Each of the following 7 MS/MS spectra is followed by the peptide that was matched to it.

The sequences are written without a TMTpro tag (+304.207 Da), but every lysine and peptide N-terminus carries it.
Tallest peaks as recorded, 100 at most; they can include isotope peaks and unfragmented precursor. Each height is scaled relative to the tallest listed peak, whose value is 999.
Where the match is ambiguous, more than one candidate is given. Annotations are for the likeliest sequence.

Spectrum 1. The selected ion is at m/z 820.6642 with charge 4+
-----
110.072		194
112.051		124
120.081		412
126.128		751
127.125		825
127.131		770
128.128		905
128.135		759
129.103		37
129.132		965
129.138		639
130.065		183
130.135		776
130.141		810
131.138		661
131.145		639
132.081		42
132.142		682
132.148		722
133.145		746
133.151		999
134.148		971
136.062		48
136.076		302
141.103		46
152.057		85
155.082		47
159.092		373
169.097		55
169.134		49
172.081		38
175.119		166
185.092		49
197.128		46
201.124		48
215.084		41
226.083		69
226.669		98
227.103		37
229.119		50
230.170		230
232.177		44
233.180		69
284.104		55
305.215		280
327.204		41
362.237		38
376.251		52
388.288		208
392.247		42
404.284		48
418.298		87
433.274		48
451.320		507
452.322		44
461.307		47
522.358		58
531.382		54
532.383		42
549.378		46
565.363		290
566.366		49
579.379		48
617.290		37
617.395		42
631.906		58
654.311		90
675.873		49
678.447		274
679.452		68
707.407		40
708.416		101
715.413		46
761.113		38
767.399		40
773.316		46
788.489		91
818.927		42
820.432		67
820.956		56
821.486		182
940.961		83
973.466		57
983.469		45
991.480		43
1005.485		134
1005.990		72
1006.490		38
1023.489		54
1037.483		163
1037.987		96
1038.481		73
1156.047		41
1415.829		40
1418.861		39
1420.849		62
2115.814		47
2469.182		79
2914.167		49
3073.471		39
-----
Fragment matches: 451.320 y1 | 565.363 y2 | 678.447 y3 | 392.247 b1 | 654.311 b3 | 767.399 b4 | 983.469 b6 | 1037.483 b15^2+ | 327.204 internal VLN | 136.076 Y immonium | 159.092 W immonium | 305.215 tag ion | 126.128 reporter | 127.125 reporter | 127.131 reporter | 128.128 reporter | 128.135 reporter | 129.132 reporter | 129.138 reporter | 130.135 reporter | 130.141 reporter | 131.138 reporter | 131.145 reporter | 132.142 reporter | 132.148 reporter | 133.145 reporter | 133.151 reporter | 134.148 reporter | 452.322 y1 iso1 | 566.366 y2 iso1 | 679.452 y3 iso1 | 1037.987 b15^2+ iso1 | 1038.481 b15^2+ iso2
Rank 1: SM(ox)DLSEYIIRGDDEEWNEVLNK
How sure: 90%
Monoisotopic mass: 3278.6262 Da
Precursor mass error: +0.4 ppm
Share of listed intensity explained: 76%
Bond coverage: 8 of 21

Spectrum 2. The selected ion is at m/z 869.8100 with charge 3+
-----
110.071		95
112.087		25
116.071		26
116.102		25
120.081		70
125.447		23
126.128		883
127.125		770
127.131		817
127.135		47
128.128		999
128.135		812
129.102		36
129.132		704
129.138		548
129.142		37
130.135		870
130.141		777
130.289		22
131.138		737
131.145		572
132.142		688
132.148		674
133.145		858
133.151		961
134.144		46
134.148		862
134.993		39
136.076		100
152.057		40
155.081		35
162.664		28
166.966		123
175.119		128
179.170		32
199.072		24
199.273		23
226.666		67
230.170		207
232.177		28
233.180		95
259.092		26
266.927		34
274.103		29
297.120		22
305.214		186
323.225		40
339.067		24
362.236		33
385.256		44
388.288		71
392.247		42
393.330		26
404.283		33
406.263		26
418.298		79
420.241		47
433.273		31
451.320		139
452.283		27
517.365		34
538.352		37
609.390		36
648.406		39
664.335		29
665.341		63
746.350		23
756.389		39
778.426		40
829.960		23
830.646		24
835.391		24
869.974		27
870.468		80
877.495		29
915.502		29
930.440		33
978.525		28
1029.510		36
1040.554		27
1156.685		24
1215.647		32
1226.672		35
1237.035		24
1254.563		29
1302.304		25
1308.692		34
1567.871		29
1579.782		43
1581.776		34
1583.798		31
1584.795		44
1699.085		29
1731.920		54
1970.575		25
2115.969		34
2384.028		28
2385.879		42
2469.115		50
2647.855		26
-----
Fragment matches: 175.119 y1 | 385.256 y3 | 1567.871 y11 | 915.502 y13^2+ | 392.247 b1 | 665.341 b4 | 778.426 b5 | 877.495 b6 | 1040.554 b7 | 112.087 R-NH3 immonium | 120.081 F immonium | 136.076 Y immonium | 305.214 tag ion | 126.128 reporter | 127.125 reporter | 127.131 reporter | 127.135 reporter | 128.128 reporter | 128.135 reporter | 129.132 reporter | 129.138 reporter | 129.142 reporter | 130.135 reporter | 130.141 reporter | 131.138 reporter | 131.145 reporter | 132.142 reporter | 132.148 reporter | 133.145 reporter | 133.151 reporter | 134.144 reporter | 134.148 reporter
Rank 1: SSGEIVYCGQVFEKSPLR
How sure: 90%
Monoisotopic mass: 2606.4024 Da
Precursor mass error: +2.2 ppm
Share of listed intensity explained: 83%
Bond coverage: 7 of 17

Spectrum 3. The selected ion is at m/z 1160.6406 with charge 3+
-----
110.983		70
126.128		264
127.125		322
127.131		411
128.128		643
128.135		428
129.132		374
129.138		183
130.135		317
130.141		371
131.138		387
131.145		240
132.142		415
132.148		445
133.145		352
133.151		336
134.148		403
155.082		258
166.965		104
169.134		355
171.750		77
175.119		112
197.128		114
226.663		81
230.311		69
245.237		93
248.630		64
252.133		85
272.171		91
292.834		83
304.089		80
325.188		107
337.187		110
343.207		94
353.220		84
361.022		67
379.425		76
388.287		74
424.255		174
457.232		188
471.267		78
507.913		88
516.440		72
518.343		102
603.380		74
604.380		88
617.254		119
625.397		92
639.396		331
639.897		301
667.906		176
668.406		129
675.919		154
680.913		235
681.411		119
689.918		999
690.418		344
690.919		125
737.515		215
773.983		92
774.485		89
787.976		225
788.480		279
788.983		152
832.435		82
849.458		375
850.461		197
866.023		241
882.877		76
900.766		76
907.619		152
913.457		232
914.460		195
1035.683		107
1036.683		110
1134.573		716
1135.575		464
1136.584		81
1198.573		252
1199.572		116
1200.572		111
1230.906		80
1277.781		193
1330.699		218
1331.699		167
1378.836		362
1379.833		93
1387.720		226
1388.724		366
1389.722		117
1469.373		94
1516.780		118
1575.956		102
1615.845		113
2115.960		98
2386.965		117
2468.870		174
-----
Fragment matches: 175.119 y1 | 272.171 y2 | 343.207 y3 | 471.267 y4 | 913.457 y8 | 457.232 y8^2+ | 1198.573 y11 | 737.515 b1 | 907.619 b3 | 1035.683 b4 | 518.343 b4^2+ | 1277.781 b8 | 639.396 b8^2+ | 1378.836 b9 | 689.918 b9^2+ | 787.976 b11^2+ | 866.023 b13^2+ | 849.458 y8-CH4SO | 1134.573 y11-CH4SO | 1330.699 y13-CH4SO | 1387.720 y14-CH4SO | 680.913 b9-H2O^2+ | 353.220 internal PVVG | 424.255 internal PVVGA | 126.128 reporter | 127.125 reporter | 127.131 reporter | 128.128 reporter | 128.135 reporter | 129.132 reporter | 129.138 reporter | 130.135 reporter | 130.141 reporter | 131.138 reporter | 131.145 reporter | 132.142 reporter | 132.148 reporter | 133.145 reporter | 133.151 reporter | 134.148 reporter | 639.897 b8^2+ iso1 | 681.411 b9-H2O^2+ iso1 | 690.418 b9^2+ iso1 | 690.919 b9^2+ iso2 | 788.480 b11^2+ iso1 | 788.983 b11^2+ iso2 | 850.461 y8-CH4SO iso1 | 914.460 y8 iso1 | 1036.683 b4 iso1 | 1135.575 y11-CH4SO iso1 | 1136.584 y11-CH4SO iso2 | 1199.572 y11 iso1 | 1200.572 y11 iso2 | 1331.699 y13-CH4SO iso1 | 1379.833 b9 iso1 | 1388.724 y14-CH4SO iso1 | 1389.722 y14-CH4SO iso2
Rank 1: KAVQGGGATPVVGAVQGPVPGMPPM(ox)TQAPR
How sure: 90%
Monoisotopic mass: 3478.9038 Da
Precursor mass error: -1.1 ppm
Share of listed intensity explained: 78%
Bond coverage: 13 of 29

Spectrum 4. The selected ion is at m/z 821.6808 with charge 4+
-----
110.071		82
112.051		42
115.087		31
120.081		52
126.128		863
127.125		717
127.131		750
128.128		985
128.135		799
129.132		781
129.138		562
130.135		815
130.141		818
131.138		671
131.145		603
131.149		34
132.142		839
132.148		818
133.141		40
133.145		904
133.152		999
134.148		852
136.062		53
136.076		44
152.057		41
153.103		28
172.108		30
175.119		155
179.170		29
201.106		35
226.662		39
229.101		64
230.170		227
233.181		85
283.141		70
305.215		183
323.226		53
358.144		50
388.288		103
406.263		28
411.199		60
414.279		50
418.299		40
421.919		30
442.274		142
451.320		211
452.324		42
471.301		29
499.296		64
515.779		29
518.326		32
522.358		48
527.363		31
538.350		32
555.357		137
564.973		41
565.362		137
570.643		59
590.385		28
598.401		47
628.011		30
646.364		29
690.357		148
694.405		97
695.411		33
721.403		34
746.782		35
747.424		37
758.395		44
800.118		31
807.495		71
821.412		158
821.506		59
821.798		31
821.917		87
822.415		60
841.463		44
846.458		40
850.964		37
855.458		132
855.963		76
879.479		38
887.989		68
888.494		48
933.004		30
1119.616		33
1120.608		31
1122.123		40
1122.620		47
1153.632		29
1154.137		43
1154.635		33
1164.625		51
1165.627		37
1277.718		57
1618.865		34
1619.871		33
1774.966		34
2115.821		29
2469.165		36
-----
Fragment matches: 451.320 y1 | 565.362 y2 | 694.405 y3 | 807.495 y4 | 1164.625 y7 | 499.296 b2 | 646.364 b3 | 421.919 b6^3+ | 747.424 b8^2+ | 855.458 b10^2+ | 570.643 b10^3+ | 846.458 b10-H2O^2+ | 471.301 a2 | 283.141 internal PGQ | 358.144 internal PME | 411.199 internal PGQQ | 110.071 H immonium | 120.081 F immonium | 305.215 tag ion | 126.128 reporter | 127.125 reporter | 127.131 reporter | 128.128 reporter | 128.135 reporter | 129.132 reporter | 129.138 reporter | 130.135 reporter | 130.141 reporter | 131.138 reporter | 131.145 reporter | 131.149 reporter | 132.142 reporter | 132.148 reporter | 133.141 reporter | 133.145 reporter | 133.152 reporter | 134.148 reporter | 452.324 y1 iso1 | 695.411 y3 iso1 | 855.963 b10^2+ iso1 | 1165.627 y7 iso1
Rank 1: GHFQGKTESEPGQQPMELENK
How sure: 98%
Monoisotopic mass: 3282.7125 Da
Precursor mass error: -5.6 ppm
Share of listed intensity explained: 82%
Bond coverage: 10 of 20

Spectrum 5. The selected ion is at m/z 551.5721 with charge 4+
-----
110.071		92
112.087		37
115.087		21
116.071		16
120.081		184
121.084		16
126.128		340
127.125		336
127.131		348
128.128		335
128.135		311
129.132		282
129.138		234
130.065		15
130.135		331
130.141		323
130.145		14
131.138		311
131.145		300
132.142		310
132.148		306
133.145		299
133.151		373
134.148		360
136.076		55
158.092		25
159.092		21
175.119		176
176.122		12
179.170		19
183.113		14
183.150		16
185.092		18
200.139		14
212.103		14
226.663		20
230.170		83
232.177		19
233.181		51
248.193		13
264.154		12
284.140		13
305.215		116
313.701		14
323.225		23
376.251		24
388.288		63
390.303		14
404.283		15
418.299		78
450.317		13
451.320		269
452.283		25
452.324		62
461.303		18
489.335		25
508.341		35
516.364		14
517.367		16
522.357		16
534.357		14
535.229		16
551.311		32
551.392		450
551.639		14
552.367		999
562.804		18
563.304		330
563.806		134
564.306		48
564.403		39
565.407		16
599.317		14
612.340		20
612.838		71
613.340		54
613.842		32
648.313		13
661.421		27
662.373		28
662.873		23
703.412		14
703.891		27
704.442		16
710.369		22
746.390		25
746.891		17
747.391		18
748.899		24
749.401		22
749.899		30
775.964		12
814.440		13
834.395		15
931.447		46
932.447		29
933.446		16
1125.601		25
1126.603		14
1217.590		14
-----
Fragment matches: 451.320 y1 | 564.403 y2 | 452.283 b1 | 1125.601 b7 | 563.304 b7^2+ | 612.838 b8^2+ | 662.373 b9^2+ | 661.421 y3-NH3 | 703.891 b10-H2O^2+ | 112.087 R-NH3 immonium | 120.081 F immonium | 305.215 tag ion | 126.128 reporter | 127.125 reporter | 127.131 reporter | 128.128 reporter | 128.135 reporter | 129.132 reporter | 129.138 reporter | 130.135 reporter | 130.141 reporter | 130.145 reporter | 131.138 reporter | 131.145 reporter | 132.142 reporter | 132.148 reporter | 133.145 reporter | 133.151 reporter | 134.148 reporter | 121.084 F immonium iso1 | 452.324 y1 iso1 | 563.806 b7^2+ iso1 | 564.306 b7^2+ iso2 | 565.407 y2 iso1 | 613.340 b8^2+ iso1 | 613.842 b8^2+ iso2 | 662.873 b9^2+ iso1 | 1126.603 b7 iso1
Rank 1: FRGPFTDVVTTNLK
How sure: 99%
Monoisotopic mass: 2202.2658 Da
Precursor mass error: -2.9 ppm
Share of listed intensity explained: 69%
Bond coverage: 6 of 13

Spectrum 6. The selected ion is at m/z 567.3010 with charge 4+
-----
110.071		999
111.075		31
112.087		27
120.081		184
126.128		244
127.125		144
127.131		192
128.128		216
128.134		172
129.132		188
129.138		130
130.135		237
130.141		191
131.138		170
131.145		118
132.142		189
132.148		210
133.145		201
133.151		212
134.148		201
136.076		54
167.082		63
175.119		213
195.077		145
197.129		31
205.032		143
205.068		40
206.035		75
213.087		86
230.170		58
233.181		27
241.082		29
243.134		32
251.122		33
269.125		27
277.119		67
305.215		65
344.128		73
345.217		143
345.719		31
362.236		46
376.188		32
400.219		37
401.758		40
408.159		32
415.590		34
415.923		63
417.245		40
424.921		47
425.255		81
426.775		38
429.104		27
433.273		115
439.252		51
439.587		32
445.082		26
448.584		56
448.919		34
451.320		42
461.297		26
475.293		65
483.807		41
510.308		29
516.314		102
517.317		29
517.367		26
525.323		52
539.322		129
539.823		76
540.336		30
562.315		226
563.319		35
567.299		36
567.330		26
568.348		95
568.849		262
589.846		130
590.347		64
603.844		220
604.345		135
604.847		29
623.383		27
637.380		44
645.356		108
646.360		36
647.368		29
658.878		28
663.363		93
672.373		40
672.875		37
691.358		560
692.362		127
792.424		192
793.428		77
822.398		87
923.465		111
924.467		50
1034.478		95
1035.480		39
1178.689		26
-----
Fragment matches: 175.119 y1 | 417.245 y3 | 516.314 y4 | 645.356 y5 | 792.424 y6 | 923.465 y7 | 345.217 b3^2+ | 401.758 b4^2+ | 475.293 b5^2+ | 539.322 b6^2+ | 603.844 b7^2+ | 672.373 b8^2+ | 448.584 b8^3+ | 400.219 y3-NH3 | 663.363 b8-H2O^2+ | 243.134 internal LE | 277.119 internal FE | 376.188 internal DLF | 408.159 internal MFE | 110.071 H immonium | 112.087 R-NH3 immonium | 120.081 F immonium | 305.215 tag ion | 126.128 reporter | 127.125 reporter | 127.131 reporter | 128.128 reporter | 128.134 reporter | 129.132 reporter | 129.138 reporter | 130.135 reporter | 130.141 reporter | 131.138 reporter | 131.145 reporter | 132.142 reporter | 132.148 reporter | 133.145 reporter | 133.151 reporter | 134.148 reporter | 111.075 H immonium iso1 | 345.719 b3^2+ iso1 | 448.919 b8^3+ iso1 | 517.317 y4 iso1 | 539.823 b6^2+ iso1 | 604.345 b7^2+ iso1 | 604.847 b7^2+ iso2 | 646.360 y5 iso1 | 647.368 y5 iso2 | 672.875 b8^2+ iso1 | 793.428 y6 iso1 | 924.467 y7 iso1
Rank 1: RLDLFQEHMFEVLER
How sure: 99%
Monoisotopic mass: 2265.1901 Da
Precursor mass error: -6.7 ppm
Share of listed intensity explained: 65%
Bond coverage: 11 of 14

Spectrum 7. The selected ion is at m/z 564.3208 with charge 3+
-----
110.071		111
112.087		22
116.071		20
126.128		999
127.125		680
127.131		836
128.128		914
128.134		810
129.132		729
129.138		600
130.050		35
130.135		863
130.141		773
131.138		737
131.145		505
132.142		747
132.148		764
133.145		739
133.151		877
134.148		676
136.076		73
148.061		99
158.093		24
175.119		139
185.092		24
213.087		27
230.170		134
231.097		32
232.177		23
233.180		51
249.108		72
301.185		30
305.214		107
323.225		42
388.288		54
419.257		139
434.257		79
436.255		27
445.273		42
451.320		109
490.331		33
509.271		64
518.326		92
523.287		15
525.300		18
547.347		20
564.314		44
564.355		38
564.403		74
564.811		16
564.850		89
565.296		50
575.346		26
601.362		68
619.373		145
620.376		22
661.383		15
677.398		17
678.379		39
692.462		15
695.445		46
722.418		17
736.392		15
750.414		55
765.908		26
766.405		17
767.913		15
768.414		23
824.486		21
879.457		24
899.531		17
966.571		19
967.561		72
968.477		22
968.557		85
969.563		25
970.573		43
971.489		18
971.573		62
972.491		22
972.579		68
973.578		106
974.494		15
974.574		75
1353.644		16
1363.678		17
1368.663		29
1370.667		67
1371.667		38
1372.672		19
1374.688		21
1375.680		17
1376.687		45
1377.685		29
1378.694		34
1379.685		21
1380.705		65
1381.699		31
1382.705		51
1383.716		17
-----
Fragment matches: 175.119 y1 | 419.257 b1 | 661.383 b3 | 547.347 b4^2+ | 158.093 y1-NH3 | 112.087 R-NH3 immonium | 136.076 Y immonium | 305.214 tag ion | 126.128 reporter | 127.125 reporter | 127.131 reporter | 128.128 reporter | 128.134 reporter | 129.132 reporter | 129.138 reporter | 130.135 reporter | 130.141 reporter | 131.138 reporter | 131.145 reporter | 132.142 reporter | 132.148 reporter | 133.145 reporter | 133.151 reporter | 134.148 reporter
Rank 1: NIEKMYER
How sure: 90%
Monoisotopic mass: 1689.9369 Da
Precursor mass error: +2.2 ppm
Share of listed intensity explained: 79%
Bond coverage: 4 of 7

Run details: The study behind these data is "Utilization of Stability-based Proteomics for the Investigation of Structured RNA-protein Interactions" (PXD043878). Source organism: Homo sapiens. Sample conditions: strain: LNCaP; material: nuclear lysate. Cleavage enzyme: trypsin. Note that the data were acquired on Orbitrap Exploris 480 with HCD fragmentation.